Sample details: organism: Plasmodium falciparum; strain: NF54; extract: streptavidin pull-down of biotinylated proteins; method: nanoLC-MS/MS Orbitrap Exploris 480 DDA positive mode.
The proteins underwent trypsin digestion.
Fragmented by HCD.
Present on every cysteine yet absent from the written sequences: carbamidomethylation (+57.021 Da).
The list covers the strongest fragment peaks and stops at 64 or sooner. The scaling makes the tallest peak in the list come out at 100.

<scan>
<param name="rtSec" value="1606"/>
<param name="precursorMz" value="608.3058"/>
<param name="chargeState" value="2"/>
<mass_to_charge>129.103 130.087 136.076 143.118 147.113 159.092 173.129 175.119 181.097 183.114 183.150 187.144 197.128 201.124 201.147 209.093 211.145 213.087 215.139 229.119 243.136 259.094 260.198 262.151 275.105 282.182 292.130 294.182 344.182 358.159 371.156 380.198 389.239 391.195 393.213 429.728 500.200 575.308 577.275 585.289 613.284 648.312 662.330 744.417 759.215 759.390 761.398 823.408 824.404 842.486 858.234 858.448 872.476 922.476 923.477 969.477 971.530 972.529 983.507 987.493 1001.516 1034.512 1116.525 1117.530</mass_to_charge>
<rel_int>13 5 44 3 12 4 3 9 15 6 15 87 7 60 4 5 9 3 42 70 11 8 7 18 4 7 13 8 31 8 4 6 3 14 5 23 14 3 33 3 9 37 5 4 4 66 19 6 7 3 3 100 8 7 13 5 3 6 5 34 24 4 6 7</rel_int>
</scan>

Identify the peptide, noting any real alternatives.
VEEPLAWESR, confident, 99%

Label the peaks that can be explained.
858.448	y7
229.119	b2
201.124	a2
648.312	y5
987.493	y8
577.275	y4
429.728	y7 2+
761.398	y6
262.151	y2
183.150	int(PL-CO)
391.195	y3
211.145	int(PL)
175.119	y1
259.094	int(EE)
358.159	b3
282.182	int(PLA)
1117.530	y9 isotope
1116.525	y9
969.477	y8-H2O
159.092	immonium W

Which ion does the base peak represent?
Assignment for m/z 858.448: y7, i.e. the last 7 residues (PLAWESR), charge 1+.

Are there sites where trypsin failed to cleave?
No, none.

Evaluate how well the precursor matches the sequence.
Computed m/z 608.3039, giving +3.2 ppm error.